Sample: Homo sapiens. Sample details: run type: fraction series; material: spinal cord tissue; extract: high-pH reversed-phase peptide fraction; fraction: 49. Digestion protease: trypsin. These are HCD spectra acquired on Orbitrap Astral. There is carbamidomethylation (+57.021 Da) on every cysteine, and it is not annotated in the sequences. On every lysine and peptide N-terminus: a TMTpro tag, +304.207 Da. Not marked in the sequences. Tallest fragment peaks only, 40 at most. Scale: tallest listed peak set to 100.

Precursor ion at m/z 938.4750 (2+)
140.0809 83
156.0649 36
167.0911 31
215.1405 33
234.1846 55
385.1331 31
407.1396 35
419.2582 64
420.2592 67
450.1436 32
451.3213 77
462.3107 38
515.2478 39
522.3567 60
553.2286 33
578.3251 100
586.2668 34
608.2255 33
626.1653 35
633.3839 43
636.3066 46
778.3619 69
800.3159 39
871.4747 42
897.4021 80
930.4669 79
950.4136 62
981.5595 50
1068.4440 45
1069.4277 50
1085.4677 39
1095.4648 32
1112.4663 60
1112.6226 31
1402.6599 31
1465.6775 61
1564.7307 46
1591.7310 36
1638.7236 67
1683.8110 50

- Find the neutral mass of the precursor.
  1874.935 Da, which is the difference m/z − 1.00728 multiplied by 2.

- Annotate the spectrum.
  419.2582 is b1, 451.3213 is y1, 522.3567 is y2, 633.3839 is y3-H2O, 636.3066 is b3, 1112.4663 is b7

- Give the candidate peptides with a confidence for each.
  NCGEMSEIEAK [0.99]

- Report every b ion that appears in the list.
  b1, b3 and b7.